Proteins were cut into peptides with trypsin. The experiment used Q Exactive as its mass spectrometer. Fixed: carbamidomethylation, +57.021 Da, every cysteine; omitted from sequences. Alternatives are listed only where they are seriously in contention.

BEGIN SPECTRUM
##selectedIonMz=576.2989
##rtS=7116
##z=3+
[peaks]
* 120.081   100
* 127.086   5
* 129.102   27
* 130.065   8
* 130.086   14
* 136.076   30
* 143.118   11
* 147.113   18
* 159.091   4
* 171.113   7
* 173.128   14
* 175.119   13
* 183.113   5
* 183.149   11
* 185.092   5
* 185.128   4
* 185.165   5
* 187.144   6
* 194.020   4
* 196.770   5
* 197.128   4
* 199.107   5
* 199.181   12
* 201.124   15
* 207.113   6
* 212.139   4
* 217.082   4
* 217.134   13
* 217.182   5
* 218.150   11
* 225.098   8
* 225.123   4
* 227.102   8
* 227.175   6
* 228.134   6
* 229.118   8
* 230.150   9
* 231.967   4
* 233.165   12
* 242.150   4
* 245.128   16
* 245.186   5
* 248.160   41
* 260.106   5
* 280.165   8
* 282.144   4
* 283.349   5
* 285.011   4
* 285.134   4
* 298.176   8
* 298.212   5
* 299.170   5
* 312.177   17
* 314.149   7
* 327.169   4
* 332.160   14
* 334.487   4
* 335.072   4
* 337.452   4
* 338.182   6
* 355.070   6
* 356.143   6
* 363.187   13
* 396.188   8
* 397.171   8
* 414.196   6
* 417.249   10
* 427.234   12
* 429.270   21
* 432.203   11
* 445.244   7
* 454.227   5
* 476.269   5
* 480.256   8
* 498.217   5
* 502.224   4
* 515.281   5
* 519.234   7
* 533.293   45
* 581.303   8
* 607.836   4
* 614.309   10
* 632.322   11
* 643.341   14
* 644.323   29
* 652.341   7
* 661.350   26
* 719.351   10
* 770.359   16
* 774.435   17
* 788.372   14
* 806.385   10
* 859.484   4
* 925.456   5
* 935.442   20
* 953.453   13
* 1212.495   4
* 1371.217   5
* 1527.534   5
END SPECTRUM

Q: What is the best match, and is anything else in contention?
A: FFHSLSSFIQGLDTK
How sure: 0.99

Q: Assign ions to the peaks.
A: 120.081 Imm-F | 533.293 y5 | 248.160 y2 | 644.323 y6-NH3 | 129.102 y1-H2O | 661.350 y6 | 935.442 b8-H2O | 147.113 y1 | 774.435 y7 | 201.124 internal SL | 130.086 y1-NH3 | 788.372 b7-H2O | 173.128 internal SL-CO | 643.341 y6-H2O | 953.453 b8 | 363.187 y3 | 632.322 b5 | 143.118 internal GL-CO | 432.203 b3 | 719.351 b6 | 614.309 b5-H2O | 806.385 b7 | 230.150 y2-H2O | 225.098 internal HS | 229.118 internal LD | 171.113 internal GL | 519.234 b4 | 414.196 b3-H2O | 338.182 internal HSL | 183.113 internal SL-H2O | 476.269 y4 | 925.456 a8 | 515.281 y5-H2O | 299.170 internal IQG | 242.150 internal IQ | 217.082 internal DT | 285.134 internal FH